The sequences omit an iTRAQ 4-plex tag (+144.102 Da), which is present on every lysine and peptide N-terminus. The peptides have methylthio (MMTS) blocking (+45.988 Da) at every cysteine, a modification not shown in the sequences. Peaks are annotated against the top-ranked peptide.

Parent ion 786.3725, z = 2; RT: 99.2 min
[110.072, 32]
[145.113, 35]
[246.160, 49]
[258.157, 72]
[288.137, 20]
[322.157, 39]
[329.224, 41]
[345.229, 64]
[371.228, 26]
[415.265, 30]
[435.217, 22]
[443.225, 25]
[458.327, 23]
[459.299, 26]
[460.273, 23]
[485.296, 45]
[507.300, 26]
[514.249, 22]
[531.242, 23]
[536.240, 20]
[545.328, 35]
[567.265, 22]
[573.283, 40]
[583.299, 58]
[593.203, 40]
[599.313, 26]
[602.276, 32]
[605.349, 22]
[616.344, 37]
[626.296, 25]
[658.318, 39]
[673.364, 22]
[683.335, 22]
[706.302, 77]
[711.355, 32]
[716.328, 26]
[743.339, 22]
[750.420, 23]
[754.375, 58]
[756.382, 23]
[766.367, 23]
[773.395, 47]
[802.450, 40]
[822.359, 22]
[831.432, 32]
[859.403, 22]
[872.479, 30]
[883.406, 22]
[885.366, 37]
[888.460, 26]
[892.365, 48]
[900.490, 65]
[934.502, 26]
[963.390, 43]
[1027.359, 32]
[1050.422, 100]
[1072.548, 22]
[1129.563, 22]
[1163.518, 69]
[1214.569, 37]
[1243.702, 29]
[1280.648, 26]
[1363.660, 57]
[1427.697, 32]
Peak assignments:
706.302 y6-CH4SO
258.157 y2-CH4SO
1163.518 y11-CH4SO
345.229 b2
754.375 precursor-CH4SO++
246.160 b1
892.365 y8-CH4SO
802.450 b7
322.157 y2
ID: TVLSAADIACDM[+15.9949]R
Posterior probability: 90%
Modifications: oxidation on M12; Molecular formula: C60[13C]3H110N17[15N]O22S3; Error: +1.9 ppm; Bond coverage: 4 of 12; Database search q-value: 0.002; Protein's organism: Acidithiobacillus ferrooxidans; Precursor neutral mass: 1570.730 Da

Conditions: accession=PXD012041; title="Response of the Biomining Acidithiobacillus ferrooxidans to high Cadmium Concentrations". The biological material was derived from Acidithiobacillus ferrooxidans ATCC 53993. Recorded for this sample: strain: ATCC 53993; material: cells; itraq mix: control (114), adapted to 100 mM CdSO4 (115), 60 min shock in 75 mM CdSO4 (116). The proteins were cleaved with trypsin. What were the spectra measured on? TripleTOF 5600.